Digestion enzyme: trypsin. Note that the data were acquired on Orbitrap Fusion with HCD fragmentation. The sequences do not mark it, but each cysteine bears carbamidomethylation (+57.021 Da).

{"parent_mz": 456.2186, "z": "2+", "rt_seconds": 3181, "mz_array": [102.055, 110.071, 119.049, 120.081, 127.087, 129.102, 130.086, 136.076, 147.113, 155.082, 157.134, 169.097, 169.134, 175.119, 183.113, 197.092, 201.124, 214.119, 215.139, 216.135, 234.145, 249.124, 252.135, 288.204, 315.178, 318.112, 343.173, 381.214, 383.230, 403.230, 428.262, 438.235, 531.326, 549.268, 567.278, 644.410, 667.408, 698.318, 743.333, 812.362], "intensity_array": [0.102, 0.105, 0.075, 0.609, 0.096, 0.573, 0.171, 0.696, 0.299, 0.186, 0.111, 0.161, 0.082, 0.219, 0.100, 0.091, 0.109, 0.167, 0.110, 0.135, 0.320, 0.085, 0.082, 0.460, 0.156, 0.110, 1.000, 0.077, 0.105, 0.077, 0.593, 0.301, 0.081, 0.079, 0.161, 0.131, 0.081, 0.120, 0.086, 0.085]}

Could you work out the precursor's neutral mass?
It is 910.423 Da, since (m/z − 1.00728) × 2 gives that value.

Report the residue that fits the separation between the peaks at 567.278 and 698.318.
That is a gap of 131.040, so it matches methionine (M) (residue mass 131.040).

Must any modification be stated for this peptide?
None to report.

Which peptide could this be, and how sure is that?
VNMEGFSK
How sure: 0.99

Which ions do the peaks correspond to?
120.08 = immonium F, 129.10 = y1-H2O, 234.15 = y2, 438.24 = y4, 147.11 = y1, 130.09 = y1-NH3, 214.12 = b2, 567.28 = y5, 216.14 = y2-H2O, 698.32 = y6, 318.11 = int MEG, 102.06 = immonium E, 197.09 = b2-NH3, 812.36 = y7, 549.27 = y5-H2O, 381.21 = y3

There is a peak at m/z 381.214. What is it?
The m/z 381.214 peak is y3, meaning the last 3 residues (FSK), charge 1+.